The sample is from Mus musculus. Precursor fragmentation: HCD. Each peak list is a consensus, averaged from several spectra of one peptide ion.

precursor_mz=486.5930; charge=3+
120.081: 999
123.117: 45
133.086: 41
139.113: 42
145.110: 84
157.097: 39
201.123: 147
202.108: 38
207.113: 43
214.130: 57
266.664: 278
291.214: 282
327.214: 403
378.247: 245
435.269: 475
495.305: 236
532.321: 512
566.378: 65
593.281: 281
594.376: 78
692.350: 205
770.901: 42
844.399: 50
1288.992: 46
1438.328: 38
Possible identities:
1) [iTRAQ4plex]-S[Phospho]LPAVFSPGSK[iTRAQ4plex], 99%
PTMs: an iTRAQ 4-plex tag on the N-terminus, phosphorylation on S1 and an iTRAQ 4-plex tag on K11 | Calculated monoisotopic mass: 1456.7571 Da | Share of listed intensity explained: 85% | Source protein: Rho guanine nucleotide exchange factor 28 (Arhgef28, P97433) | Order not fixed by the main ion series: S1-A4, F6-S7
Fragment matches:
| m/z | ion |
|---|---|
| 291.214 | y1 |
| 378.247 | y2 |
| 435.269 | y3 |
| 532.321 | y4 |
| 266.664 | y4++ |
| 593.281 | b4 |
| 692.350 | b5 |
| 327.214 | b2-H3PO4 |
| 495.305 | b4-H3PO4 |
| 594.376 | b5-H3PO4 |
| 120.081 | imm F |
| 145.110 | intact tag |